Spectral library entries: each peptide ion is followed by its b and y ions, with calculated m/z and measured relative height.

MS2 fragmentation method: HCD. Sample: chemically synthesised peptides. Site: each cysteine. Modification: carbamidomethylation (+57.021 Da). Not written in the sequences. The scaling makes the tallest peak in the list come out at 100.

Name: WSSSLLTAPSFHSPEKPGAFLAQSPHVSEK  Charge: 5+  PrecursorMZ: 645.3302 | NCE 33
1467.759: 16 (y14)
1140.574: 13 (y21²⁺)
1095.579: 25 (y10)
1030.520: 12 (b10)
982.495: 57 (y9)
955.476: 33 (b18²⁺)
954.994: 32 (y18²⁺)
911.478: 100 (y17²⁺)
911.458: 100 (y8)
888.126: 26 (y25³⁺)
850.431: 52 (y24³⁺)
846.436: 12 (b8)
816.748: 37 (y23³⁺)
798.431: 28 (y15²⁺)
793.069: 96 (y22³⁺)
783.400: 58 (y7)
775.398: 19 (b7)
760.718: 11 (y21³⁺)
734.383: 79 (y14²⁺)
731.708: 11 (y20³⁺)
696.367: 77 (y6)
685.857: 13 (y13²⁺)
674.351: 13 (b6)
657.346: 18 (y12²⁺)
621.828: 8 (y11²⁺)
618.312: 12 (b17³⁺)
607.988: 10 (y17³⁺)
599.315: 28 (y5)
561.267: 21 (b5)
548.293: 12 (y10²⁺)
491.751: 18 (y9²⁺)
489.925: 45 (y14³⁺)
462.256: 28 (y4)
456.233: 20 (y8²⁺)
363.187: 75 (y3)
361.151: 10 (b3)
348.687: 28 (y6²⁺)
300.161: 22 (y5²⁺)
274.119: 56 (b2)
147.113: 65 (y1)

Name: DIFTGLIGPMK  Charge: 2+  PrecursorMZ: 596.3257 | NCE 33
963.533: 91 (y9)
816.465: 79 (y8)
715.417: 75 (y7)
658.396: 11 (y6)
647.340: 4 (b6)
545.312: 36 (y5)
534.256: 4 (b5)
482.270: 3 (y9²⁺)
477.234: 5 (b4)
432.228: 100 (y4)
376.187: 10 (b3)
375.206: 32 (y3)
278.153: 4 (y2)
229.118: 59 (b2)
147.113: 18 (y1)

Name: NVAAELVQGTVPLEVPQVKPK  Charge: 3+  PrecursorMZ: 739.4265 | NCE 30
1519.884: 6 (y14)
1391.826: 14 (y13)
1334.804: 4 (y12)
1233.757: 10 (y11)
1134.688: 100 (y10)
1037.635: 4 (y9)
1002.080: 25 (y19²⁺)
983.516: 1 (b10)
966.562: 11 (y18²⁺)
931.043: 7 (y17²⁺)
924.551: 10 (y8)
882.468: 2 (b9)
866.522: 10 (y16²⁺)
825.446: 3 (b8)
809.980: 11 (y15²⁺)
795.509: 15 (y7)
760.446: 15 (y14²⁺)
696.440: 56 (y6)
667.906: 1 (y12²⁺)
617.382: 4 (y11²⁺)
598.320: 14 (b6)
567.848: 38 (y10²⁺)
485.235: 10 (b5)
471.329: 2 (y4)
372.261: 11 (y3)
356.193: 13 (b4)
348.724: 5 (y6²⁺)
285.156: 41 (b3)
244.166: 16 (y2)
214.119: 71 (b2)
147.113: 3 (y1)

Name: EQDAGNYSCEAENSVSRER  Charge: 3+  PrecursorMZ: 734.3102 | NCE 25
972.411: 70 (y17²⁺)
914.898: 27 (y16²⁺)
879.379: 100 (y15²⁺)
850.868: 25 (y14²⁺)
793.847: 43 (y13²⁺)
712.315: 45 (y12²⁺)
668.799: 15 (y11²⁺)
524.263: 4 (y9²⁺)
488.744: 3 (y8²⁺)
373.135: 2 (b3)
258.108: 9 (b2)
175.119: 3 (y1)

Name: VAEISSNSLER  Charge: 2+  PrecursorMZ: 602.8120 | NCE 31
1105.548: 12 (y10)
1034.511: 29 (y9)
905.469: 36 (y8)
792.385: 100 (y7)
705.353: 27 (y6)
618.321: 10 (y5)
553.278: 2 (y10²⁺)
517.759: 2 (y9²⁺)
504.278: 6 (y4)
453.238: 2 (y8²⁺)
417.246: 3 (y3)
413.239: 4 (b4)
396.696: 3 (y7²⁺)
353.180: 1 (y6²⁺)
304.162: 4 (y2)
300.155: 52 (b3)
175.119: 8 (y1)
171.113: 50 (b2)

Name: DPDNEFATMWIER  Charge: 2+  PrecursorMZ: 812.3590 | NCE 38
1411.631: 13 (y11)
1296.604: 21 (y10)
1182.561: 26 (y9)
1053.519: 95 (y8)
906.450: 100 (y7)
835.413: 69 (y6)
734.365: 33 (y5)
718.268: 3 (b6)
603.325: 41 (y4)
571.199: 22 (b5)
442.157: 22 (b4)
417.246: 25 (y3)
328.114: 41 (b3)
304.162: 21 (y2)
213.087: 52 (b2)
175.119: 69 (y1)

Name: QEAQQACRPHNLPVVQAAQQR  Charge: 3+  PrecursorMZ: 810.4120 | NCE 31
1433.670: 6 (b12)
1223.686: 5 (y11)
1151.085: 6 (y20²⁺)
1109.643: 12 (y10)
1086.564: 44 (y19²⁺)
1051.045: 19 (y18²⁺)
996.559: 100 (y9)
987.016: 26 (y17²⁺)
922.987: 27 (y16²⁺)
899.506: 8 (y8)
887.468: 14 (y15²⁺)
815.399: 5 (b14²⁺)
800.437: 26 (y7)
765.865: 4 (b13²⁺)
717.339: 23 (b12²⁺)
701.369: 21 (y6)
660.797: 26 (b11²⁺)
603.775: 9 (b10²⁺)
573.310: 14 (y5)
502.273: 7 (y4)
498.783: 10 (y9²⁺)
329.146: 11 (b3)
258.108: 14 (b2)
175.119: 7 (y1)

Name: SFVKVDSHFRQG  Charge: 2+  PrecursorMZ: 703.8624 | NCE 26
1172.617: 12 (y10)
1073.549: 71 (y9)
945.454: 100 (y8)
846.385: 83 (y7)
731.358: 59 (y6)
676.366: 13 (b6)
666.346: 19 (b11²⁺)
660.346: 12 (y11²⁺)
644.326: 13 (y5)
602.317: 18 (b10²⁺)
586.812: 62 (y10²⁺)
561.340: 29 (b5)
537.278: 52 (y9²⁺)
507.267: 17 (y4)
462.271: 10 (b4)
360.199: 17 (y3)
334.176: 23 (b3)
235.108: 59 (b2)

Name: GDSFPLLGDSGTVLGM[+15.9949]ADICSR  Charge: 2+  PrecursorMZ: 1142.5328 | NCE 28
1877.910: 8 (y18)
1667.773: 15 (y16)
1554.689: 58 (y15)
1497.667: 13 (y14)
1382.640: 23 (y13)
1359.679: 5 (b14)
1295.608: 12 (y12)
1246.595: 7 (b13)
1238.587: 5 (y11)
1137.539: 12 (y10)
1038.471: 30 (y9)
1012.993: 10 (y19²⁺)
939.458: 100 (y18²⁺)
925.387: 33 (y8)
834.390: 6 (y16²⁺)
787.398: 5 (b8)
730.377: 15 (b7)
721.330: 12 (y6)
650.293: 12 (y5)
617.293: 13 (b6)
535.266: 10 (y4)
422.182: 14 (y3)
262.151: 6 (y2)
260.088: 5 (b3)
175.119: 6 (y1)

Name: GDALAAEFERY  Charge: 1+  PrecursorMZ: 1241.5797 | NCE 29
1184.558: 1 (y10)
1069.531: 100 (y9)
1060.506: 11 (b10)
998.494: 2 (y8)
904.405: 2 (b9)
885.410: 3 (y7)
814.373: 3 (y6)
775.362: 3 (b8)
743.336: 2 (y5)
628.294: 6 (b7)
614.293: 19 (y4)
499.251: 5 (b6)
467.225: 2 (y3)
428.214: 5 (b5)
357.177: 3 (b4)
338.182: 19 (y2)
244.093: 3 (b3)
182.081: 1 (y1)

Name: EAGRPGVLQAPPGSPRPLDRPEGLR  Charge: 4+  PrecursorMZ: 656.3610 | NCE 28
979.532: 25 (b10)
948.508: 10 (b19²⁺)
922.000: 4 (y17²⁺)
908.495: 6 (b9)
857.971: 16 (y16²⁺)
822.452: 46 (y15²⁺)
816.775: 5 (b24³⁺)
780.436: 10 (b8)
773.926: 20 (y14²⁺)
760.073: 3 (b22³⁺)
737.078: 27 (y21³⁺)
727.421: 3 (y6)
685.720: 7 (y19³⁺)
684.708: 17 (b20³⁺)
667.352: 9 (b7)
653.373: 11 (y11²⁺)
615.003: 8 (y17³⁺)
572.316: 18 (y16³⁺)
571.320: 12 (y5)
548.637: 100 (y15³⁺)
538.796: 6 (b11²⁺)
526.796: 3 (y9²⁺)
516.286: 4 (y14³⁺)
490.270: 31 (b10²⁺)
454.751: 32 (b9²⁺)
435.918: 3 (y11³⁺)
414.210: 17 (b4)
390.722: 2 (b8²⁺)
364.214: 29 (y6²⁺)
345.224: 8 (y3)
201.087: 2 (b2)
175.119: 9 (y1)

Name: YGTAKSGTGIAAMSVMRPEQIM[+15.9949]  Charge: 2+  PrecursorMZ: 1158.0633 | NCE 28
1794.855: 37 (y17)
1707.823: 23 (y16)
1682.835: 19 (b17)
1549.754: 35 (y14)
1379.648: 59 (y12)
1308.611: 31 (y11)
1237.574: 34 (y10)
1209.593: 22 (b13)
1106.533: 36 (y9)
1078.553: 18 (b12)
1075.540: 100 (b21²⁺)
1048.021: 19 (y20²⁺)
1019.501: 31 (y8)
1018.998: 36 (b20²⁺)
1007.516: 34 (b11)
997.497: 20 (y19²⁺)
961.978: 54 (y18²⁺)
936.479: 50 (b10)
920.433: 21 (y7)
823.394: 11 (b9)
766.373: 26 (b8)
665.325: 20 (b7)
633.291: 36 (y5)
608.304: 44 (b6)
521.272: 33 (b5)
393.177: 35 (b4)
322.140: 28 (b3)